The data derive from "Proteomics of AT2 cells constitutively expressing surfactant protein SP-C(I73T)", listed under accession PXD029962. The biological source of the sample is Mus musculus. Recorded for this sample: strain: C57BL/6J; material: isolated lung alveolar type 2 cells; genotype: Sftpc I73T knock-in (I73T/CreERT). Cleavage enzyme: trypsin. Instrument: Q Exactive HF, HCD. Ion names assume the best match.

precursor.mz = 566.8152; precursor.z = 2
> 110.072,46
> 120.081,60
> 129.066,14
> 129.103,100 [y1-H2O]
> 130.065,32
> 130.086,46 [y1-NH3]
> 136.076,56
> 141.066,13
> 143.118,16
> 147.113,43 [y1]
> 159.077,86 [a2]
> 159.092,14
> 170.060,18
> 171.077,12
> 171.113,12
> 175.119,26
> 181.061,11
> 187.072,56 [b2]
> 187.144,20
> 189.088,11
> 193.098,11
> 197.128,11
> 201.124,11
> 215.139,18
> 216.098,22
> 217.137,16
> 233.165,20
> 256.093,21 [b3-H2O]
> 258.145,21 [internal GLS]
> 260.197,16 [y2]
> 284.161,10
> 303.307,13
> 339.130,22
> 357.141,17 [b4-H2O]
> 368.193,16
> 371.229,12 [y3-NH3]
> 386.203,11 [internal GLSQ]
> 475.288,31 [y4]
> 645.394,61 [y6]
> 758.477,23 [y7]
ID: DASTLGLSQIK
Certainty: 99%
Molecular formula: C48H85N13O18; Monoisotopic mass: 1131.6136 Da; Source protein: Dual E2 ubiquitin-conjugating enzyme/E3 ubiquitin-protein ligase BIRC6 (Birc6, O88738); Residues: 3310-3320; Protein's organism: Mus musculus; Residues the ladder does not order: D1-A2, S3-T4, G6-L7, S8-Q9